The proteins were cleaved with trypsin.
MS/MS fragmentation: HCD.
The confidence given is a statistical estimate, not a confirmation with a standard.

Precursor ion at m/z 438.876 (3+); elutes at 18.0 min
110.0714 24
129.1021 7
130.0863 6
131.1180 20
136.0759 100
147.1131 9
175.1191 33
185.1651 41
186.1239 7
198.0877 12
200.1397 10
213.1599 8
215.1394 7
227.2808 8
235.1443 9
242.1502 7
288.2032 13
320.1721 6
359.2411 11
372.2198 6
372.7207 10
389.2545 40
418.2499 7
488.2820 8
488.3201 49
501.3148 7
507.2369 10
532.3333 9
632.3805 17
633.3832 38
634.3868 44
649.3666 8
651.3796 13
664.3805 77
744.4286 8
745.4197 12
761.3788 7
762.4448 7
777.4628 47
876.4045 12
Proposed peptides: {"LGMHDASDEALR": 0.99}
PTMs: none
Formula: C53H87N17O20S
Calculated monoisotopic mass: 1313.6034 Da
Intensity explained: 15%
Cleavages seen: 7 of 11
Observed mass: 1313.606 Da
Peak identities: 175.1191 is y1 | 288.2032 is y2 | 359.2411 is y3 | 488.2820 is y4 | 761.3788 is y7 | 876.4045 is y8 | 507.2369 is y9^2+ | 110.0714 is immonium H